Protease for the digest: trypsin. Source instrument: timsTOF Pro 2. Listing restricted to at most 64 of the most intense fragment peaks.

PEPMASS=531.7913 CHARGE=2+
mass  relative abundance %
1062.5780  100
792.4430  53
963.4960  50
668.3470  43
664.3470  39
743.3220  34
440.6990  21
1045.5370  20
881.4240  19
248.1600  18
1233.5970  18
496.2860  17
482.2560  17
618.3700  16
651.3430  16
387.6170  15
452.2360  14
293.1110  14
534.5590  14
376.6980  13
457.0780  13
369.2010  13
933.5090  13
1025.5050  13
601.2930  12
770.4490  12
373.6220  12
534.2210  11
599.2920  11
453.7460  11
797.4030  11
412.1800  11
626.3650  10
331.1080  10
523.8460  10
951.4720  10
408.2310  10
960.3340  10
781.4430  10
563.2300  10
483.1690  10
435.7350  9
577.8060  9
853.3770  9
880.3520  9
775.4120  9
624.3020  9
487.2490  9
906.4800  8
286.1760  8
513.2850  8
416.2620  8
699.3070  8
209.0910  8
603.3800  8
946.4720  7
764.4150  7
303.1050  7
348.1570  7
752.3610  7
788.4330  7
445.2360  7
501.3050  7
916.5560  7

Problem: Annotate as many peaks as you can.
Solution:
  248.1600 y(2) +TK
  664.3470 y(6)
  792.4430 y(7) +K
  906.4800 y(8) +N
  453.7460 y(8)++
  963.4960 y(9) +G
  482.2560 y(9)++
  601.2930 b(6)
  775.4120 y(7)-NH3
  445.2360 y(8)-NH3++
  946.4720 y(9)-NH3
  797.4030 b(8)-H2O
  1062.5780 prec

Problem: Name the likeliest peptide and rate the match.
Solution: VGNKSDLTTK, confident, 99%

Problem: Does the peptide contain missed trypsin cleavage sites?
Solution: Yes, 1: after K4.

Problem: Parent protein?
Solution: Ras-related protein Rab-1B (RAB1B, Q9H0U4), residues 119 to 128; it is shared, with other genes numbering 1.